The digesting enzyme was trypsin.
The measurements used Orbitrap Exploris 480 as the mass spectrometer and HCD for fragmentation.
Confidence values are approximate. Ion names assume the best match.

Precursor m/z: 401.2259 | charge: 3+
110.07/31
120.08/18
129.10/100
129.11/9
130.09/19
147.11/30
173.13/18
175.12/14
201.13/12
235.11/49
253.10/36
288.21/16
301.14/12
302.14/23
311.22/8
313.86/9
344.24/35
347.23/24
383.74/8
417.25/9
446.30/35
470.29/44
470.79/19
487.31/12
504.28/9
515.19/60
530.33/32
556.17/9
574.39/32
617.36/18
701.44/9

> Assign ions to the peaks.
[(129.10, "y1-H2O"), (515.19, "b4"), (235.11, "a2"), (470.29, "y8²⁺"), (253.10, "int(HD)"), (344.24, "y6²⁺"), (446.30, "y4"), (574.39, "y5"), (110.07, "immonium H"), (147.11, "y1"), (347.23, "y3"), (130.09, "y1-NH3"), (120.08, "immonium F"), (173.13, "int(SL-CO)"), (201.13, "int(SL)"), (313.86, "y8³⁺")]

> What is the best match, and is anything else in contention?
- DFHDIKVSLK | 0.99